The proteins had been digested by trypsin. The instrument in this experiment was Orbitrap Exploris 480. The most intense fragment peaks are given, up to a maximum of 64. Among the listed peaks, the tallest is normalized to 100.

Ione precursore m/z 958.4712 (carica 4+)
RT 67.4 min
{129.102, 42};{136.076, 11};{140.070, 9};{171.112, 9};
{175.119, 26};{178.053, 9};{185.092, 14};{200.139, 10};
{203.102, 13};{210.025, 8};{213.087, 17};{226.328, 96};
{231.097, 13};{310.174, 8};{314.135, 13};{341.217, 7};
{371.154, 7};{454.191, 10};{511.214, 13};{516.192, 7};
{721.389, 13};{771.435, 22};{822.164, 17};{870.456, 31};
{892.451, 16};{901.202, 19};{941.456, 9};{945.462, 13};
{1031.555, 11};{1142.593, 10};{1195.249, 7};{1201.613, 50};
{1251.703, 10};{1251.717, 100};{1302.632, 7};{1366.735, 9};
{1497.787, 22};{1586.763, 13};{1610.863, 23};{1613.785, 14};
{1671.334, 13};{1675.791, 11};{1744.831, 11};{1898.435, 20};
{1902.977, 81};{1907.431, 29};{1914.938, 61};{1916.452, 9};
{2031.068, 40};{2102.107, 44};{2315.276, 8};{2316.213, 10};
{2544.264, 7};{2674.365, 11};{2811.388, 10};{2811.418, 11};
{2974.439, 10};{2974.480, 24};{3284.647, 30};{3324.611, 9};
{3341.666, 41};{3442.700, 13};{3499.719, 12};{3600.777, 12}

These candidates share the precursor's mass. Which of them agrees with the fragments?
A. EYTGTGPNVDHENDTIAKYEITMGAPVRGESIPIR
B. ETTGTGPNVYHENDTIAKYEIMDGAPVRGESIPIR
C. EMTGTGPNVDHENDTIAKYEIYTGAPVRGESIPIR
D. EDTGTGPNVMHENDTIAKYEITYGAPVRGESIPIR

ETTGTGPNVYHENDTIAKYEIMDGAPVRGESIPIR, choice B.

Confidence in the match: high, 99%
Peak assignments: imm. Y at 136.076 | y1 at 175.119 | int. AK at 200.139 | a2 at 203.102 | b2-H2O at 213.087 | b2 at 231.097 | b3-H2O at 314.135 | b4-H2O at 371.154 | y7 at 771.435 | y16²⁺ at 870.456 | y12 at 1251.717 | y13 at 1366.735 | y14 at 1497.787 | y15 at 1610.863 | y30²⁺ at 1671.334 | y17 at 1902.977 | y18 at 2031.068 | y19 at 2102.107 | y21 at 2316.213 | y24 at 2674.365 | y25 at 2811.418 | y26 at 2974.480 | y29 at 3284.647 | y30-NH3 at 3324.611 | y30 at 3341.666 | y31 at 3442.700 | y32 at 3499.719 | y33 at 3600.777